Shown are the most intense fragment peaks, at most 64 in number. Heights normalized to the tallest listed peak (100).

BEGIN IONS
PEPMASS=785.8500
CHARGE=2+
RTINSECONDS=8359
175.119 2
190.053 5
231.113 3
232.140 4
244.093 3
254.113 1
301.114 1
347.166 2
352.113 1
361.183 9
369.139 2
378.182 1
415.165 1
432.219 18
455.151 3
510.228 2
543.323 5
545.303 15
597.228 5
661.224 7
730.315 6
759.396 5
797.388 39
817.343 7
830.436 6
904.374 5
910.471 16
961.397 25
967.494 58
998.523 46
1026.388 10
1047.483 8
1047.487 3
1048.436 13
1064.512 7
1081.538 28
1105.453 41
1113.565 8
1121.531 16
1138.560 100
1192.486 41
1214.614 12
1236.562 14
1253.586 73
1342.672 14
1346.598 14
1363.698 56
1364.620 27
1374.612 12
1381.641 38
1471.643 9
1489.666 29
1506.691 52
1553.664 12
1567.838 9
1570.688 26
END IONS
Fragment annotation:
y1: 175.119
y3: 361.183
y4: 432.219
y5: 545.303
y7: 797.388
y8: 910.471
y9: 967.494
y10: 1081.538
y11: 1138.560
y12: 1253.586
y13: 1381.641
b1: 190.053
b6: 661.224
b9: 1026.388
y10-NH3: 1064.512
y11-NH3: 1121.531
y12-NH3: 1236.562
y13-NH3: 1364.620
b2-CH4SO: 254.113
b3-CH4SO: 369.139
b6-CH4SO: 597.228
precursor: 1570.688
int QD: 244.093
int QDG: 301.114
What it could be:
1) [Acetyl]-M[Oxidation]QDGNGLDHLAGER - confident, 99%
Modified residues: acetylation on the N-terminus and oxidation on M1 | Elemental formula: C62H99N21O25S | Precursor mass error: +0.8 ppm | Share of listed intensity explained: 53% | Bonds covered: 11 of 13 | Protein's organism: Physcomitrium patens | Stretches of unproven order: D8-H9, G12-E13

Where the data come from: The sample material stems from Physcomitrium patens. Cleaved with trypsin. The mass spectrometer used for acquisition was LTQ Orbitrap Velos.